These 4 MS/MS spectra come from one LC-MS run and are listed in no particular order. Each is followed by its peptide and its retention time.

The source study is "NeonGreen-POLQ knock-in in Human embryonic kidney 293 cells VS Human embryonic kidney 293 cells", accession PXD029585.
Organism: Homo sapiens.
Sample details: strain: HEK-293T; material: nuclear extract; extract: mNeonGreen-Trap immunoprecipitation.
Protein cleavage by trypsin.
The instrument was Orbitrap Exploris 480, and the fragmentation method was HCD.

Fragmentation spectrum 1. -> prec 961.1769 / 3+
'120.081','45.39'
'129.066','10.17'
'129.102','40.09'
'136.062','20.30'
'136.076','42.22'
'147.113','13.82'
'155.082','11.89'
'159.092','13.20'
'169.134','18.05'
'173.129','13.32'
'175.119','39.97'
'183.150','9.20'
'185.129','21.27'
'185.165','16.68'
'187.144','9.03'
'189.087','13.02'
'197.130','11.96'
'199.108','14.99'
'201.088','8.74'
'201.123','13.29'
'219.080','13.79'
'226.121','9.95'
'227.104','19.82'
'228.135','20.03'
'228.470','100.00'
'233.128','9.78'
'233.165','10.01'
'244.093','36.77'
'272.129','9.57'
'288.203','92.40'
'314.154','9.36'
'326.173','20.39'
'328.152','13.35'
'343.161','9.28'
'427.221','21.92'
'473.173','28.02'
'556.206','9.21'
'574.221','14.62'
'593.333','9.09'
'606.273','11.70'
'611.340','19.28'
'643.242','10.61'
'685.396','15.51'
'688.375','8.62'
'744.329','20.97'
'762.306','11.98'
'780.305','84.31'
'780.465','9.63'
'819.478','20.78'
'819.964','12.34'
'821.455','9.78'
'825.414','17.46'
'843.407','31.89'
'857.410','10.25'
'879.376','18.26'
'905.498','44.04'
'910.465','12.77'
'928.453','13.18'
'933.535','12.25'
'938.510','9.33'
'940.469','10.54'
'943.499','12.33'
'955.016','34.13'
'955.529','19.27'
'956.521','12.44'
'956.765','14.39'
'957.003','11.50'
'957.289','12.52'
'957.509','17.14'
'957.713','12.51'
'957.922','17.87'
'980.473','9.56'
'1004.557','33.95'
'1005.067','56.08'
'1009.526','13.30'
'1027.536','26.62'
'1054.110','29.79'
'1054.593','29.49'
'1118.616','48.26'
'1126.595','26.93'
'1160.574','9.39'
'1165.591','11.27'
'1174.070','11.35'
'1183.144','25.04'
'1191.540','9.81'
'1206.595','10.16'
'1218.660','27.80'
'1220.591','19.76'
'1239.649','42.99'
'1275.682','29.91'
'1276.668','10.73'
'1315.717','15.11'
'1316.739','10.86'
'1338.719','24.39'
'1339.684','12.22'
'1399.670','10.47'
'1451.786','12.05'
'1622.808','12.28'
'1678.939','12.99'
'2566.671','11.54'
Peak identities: y1 +R 175.119, y2 +L 288.203, y8 955.529, y15(2+) 819.478, y17(2+) +GD 905.498, y18(2+) +V 955.016, y19(2+) +V 1004.557, y20(2+) +V 1054.110, y21(2+) +E 1118.616, y22(2+) +E 1183.144, y23(2+) +A 1218.660, y24(2+) +N 1275.682, b2 +MS 219.080, y8-17 938.510, b3-18 314.154, y19(2+)+i 1005.067
Candidates:
1. MSINAEEVVVGDLVEVKGGDRIPADLR, probability 99%
RT (min): 77.6

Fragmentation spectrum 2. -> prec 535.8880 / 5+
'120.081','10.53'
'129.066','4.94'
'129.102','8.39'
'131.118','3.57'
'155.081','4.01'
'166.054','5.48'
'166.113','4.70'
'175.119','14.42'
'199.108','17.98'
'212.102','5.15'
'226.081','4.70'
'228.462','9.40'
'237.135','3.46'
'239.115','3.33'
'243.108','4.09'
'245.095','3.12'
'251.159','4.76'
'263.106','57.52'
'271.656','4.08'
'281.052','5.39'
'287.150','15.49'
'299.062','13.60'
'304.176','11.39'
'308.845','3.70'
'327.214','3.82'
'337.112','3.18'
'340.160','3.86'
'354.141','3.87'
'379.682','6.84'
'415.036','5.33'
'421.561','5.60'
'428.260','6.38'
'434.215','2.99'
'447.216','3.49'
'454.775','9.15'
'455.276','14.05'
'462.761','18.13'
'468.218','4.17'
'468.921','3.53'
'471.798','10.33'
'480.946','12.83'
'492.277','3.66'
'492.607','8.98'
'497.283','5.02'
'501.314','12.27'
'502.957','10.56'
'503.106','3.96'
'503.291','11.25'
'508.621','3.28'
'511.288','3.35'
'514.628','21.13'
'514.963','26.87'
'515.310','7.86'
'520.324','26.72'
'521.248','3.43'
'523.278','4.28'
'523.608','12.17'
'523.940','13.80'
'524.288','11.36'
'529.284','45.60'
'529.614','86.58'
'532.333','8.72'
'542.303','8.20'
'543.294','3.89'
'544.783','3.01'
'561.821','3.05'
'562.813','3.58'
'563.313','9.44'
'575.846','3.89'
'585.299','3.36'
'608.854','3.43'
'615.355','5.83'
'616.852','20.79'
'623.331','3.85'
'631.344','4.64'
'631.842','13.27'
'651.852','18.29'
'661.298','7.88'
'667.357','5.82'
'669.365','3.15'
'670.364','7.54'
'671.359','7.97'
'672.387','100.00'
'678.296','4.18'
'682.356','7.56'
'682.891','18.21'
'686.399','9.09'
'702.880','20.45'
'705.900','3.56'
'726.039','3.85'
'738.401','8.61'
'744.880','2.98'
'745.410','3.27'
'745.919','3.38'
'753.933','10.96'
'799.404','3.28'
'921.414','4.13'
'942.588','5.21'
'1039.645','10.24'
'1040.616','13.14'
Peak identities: y1 +R 175.119, y8 942.588, y8(2+) 471.798, y9 +P 1039.645, y9(2+) 520.324, y13(2+) 753.933, y13(3+) 502.957, y17(3+) 669.365, b3 +RLG 327.214, b4 +T 428.260, b5 +N 542.303, b5(2+) 271.656, b6 +Q 670.364, b7 +E 799.404, y10-17(2+) 575.846, y13-17(2+) 745.410, b5-18 524.288, Imm-F 120.081, y13(3+)+i 503.291
Candidates:
1. RLGTNQENQQPNQQPPGKKPFLR, probability 99%
RT (min): 27.3

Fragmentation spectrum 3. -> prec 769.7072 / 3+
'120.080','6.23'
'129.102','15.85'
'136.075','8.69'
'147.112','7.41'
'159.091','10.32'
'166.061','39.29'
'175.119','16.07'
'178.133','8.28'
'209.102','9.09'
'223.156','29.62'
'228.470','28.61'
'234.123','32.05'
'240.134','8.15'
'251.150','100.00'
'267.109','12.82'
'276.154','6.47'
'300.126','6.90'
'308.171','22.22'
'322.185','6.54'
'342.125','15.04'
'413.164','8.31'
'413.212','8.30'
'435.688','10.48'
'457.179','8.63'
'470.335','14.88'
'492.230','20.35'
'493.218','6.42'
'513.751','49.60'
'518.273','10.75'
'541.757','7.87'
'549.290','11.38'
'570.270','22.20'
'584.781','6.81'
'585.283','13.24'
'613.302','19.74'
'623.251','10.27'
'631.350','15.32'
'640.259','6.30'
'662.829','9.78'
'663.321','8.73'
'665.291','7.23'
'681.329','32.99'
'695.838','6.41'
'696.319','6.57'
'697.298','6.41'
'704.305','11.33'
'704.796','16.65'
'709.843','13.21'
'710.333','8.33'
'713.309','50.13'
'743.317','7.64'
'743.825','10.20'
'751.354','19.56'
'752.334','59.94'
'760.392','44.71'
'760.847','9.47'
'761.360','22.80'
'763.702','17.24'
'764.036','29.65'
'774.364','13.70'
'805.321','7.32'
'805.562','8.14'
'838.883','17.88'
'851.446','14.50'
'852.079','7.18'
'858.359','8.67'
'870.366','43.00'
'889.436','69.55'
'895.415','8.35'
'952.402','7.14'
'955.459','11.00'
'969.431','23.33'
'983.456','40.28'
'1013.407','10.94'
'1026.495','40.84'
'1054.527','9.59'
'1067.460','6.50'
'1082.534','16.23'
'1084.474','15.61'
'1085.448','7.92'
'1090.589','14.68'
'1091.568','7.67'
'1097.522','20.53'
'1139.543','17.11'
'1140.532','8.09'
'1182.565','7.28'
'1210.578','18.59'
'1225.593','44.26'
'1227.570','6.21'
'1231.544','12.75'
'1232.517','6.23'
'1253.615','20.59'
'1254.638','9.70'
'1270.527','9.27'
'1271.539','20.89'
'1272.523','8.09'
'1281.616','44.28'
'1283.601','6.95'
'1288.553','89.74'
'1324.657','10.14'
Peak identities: y1 +R 175.119, y4 +QQS 518.273, y5 +L 631.350, y6 +E 760.392, y7 +E 889.436, y8 +H 1026.495, y8(2+) 513.751, y9 +A 1097.522, y10(2+) +A 584.781, y11 +G 1225.593, y11(2+) 613.302, y12 +V 1324.657, y12(2+) 662.829, b8 870.366, b8(2+) 435.688, b9 +L 983.456, b9(2+) 492.230, b10 +V 1082.534, b10(2+) 541.757, b11 +G 1139.543, b11(2+) 570.270, b12 +A 1210.578, b13 +A 1281.616, b14(2+) +H 709.843, b15(2+) +E 774.364, b16(2+) +E 838.883, b17(2+) +L 895.415, a9 955.459, a10 1054.527, a13 1253.615, precursor-18(3+) 763.702, precursor-17(3+) 764.036
Candidates:
1. [Gln->pyro-Glu]-QSAERNSNLVGAAHEELQQSR, probability 99%
RT (min): 45.2

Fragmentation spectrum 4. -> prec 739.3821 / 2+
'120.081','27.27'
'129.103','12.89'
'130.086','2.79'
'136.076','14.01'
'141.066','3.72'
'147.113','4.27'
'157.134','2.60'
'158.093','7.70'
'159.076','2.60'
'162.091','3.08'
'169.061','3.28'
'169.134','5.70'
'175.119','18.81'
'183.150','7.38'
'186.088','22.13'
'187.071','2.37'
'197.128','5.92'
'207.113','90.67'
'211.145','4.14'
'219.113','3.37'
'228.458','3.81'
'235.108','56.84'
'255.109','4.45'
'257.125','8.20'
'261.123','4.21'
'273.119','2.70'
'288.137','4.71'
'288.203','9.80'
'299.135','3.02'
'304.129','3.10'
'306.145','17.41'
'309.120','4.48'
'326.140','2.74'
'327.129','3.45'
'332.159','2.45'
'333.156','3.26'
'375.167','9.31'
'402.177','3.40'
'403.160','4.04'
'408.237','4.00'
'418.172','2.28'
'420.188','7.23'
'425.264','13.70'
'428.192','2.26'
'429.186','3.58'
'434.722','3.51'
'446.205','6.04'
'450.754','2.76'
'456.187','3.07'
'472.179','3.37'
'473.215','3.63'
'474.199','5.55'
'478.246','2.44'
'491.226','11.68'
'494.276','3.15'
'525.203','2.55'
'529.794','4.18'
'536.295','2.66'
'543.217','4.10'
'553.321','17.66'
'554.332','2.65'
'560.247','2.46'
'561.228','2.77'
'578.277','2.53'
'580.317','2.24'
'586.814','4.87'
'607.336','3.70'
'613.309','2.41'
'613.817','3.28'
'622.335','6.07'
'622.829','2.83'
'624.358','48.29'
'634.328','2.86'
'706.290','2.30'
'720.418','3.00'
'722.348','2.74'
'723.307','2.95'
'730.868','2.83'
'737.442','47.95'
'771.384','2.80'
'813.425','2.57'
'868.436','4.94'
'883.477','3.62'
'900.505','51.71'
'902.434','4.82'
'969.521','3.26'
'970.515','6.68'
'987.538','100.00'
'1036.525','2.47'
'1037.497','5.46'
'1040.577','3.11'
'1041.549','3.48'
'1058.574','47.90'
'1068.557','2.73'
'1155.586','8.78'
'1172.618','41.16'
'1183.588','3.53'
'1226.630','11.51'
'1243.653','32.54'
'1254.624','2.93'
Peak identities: y1 +R 175.119, y2 +L 288.203, y3 +H 425.264, y4 +Q 553.321, y5 +A 624.358, y6 +L 737.442, y7 +Y 900.505, y7(2+) 450.754, y8 +S 987.538, y8(2+) 494.276, y9 +A 1058.574, y9(2+) 529.794, y10 +N 1172.618, y10(2+) 586.814, y11 +A 1243.653, y11(2+) 622.335, b2 +SF 235.108, b3 +A 306.145, b4 +N 420.188, b5 +A 491.226, y1-17 158.093, y3-17 408.237, y4-17 536.295, y5-17 607.336, y6-17 720.418, y7-17 883.477, y8-18 969.521, y8-17 970.515, y9-17 1041.549, y10-17 1155.586, y11-17 1226.630, y11-17(2+) 613.817, b3-18 288.137, b4-18 402.177, b4-17 403.160, b5-18 473.215, b5-17 474.199, b6-18 560.247, b6-17 561.228, b7-18 723.307, a2 207.113, precursor-17(2+) 730.868, internal AS-18 141.066, internal AS 159.076, internal AN 186.088, internal FA 219.113, internal NAS-18 255.109, internal ANA 257.125, internal NAS 273.119, internal FAN 333.156, Imm-F 120.081, Imm-Y 136.076
Candidates:
1. SFANASYLAQHLR, probability 99%
RT (min): 52.5